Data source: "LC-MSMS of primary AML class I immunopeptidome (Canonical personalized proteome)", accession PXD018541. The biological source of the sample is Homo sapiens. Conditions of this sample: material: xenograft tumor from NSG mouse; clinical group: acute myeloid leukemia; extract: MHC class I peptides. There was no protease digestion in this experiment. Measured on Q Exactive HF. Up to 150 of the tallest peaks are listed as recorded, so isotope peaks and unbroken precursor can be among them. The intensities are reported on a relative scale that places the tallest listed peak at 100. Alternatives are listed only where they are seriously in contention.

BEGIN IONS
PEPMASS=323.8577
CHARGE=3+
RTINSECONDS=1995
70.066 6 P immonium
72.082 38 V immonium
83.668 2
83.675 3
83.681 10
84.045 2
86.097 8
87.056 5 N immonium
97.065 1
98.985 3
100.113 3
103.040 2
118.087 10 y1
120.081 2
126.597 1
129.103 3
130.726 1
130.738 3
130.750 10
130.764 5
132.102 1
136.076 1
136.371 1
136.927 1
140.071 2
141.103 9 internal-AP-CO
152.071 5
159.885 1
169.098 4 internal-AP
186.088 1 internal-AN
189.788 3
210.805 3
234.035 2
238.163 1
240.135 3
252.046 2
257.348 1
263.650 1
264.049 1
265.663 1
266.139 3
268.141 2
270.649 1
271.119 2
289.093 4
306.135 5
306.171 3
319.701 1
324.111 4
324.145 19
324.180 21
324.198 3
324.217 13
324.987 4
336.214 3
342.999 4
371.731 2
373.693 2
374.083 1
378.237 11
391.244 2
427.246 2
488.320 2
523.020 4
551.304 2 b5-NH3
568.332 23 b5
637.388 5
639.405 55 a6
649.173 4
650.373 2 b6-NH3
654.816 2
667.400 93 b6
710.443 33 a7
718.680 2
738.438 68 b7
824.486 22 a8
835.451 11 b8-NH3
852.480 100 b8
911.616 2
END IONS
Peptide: RRAPSVANV (probable)
Modified residues: none | Formula: C40H72N16O12 | Monoisotopic mass: 968.5516 Da | Cleavages seen: 4 of 8 | Protein match: Filamin-A (FLNA, P21333) | Protein positions: 2148-2156 | Species: Homo sapiens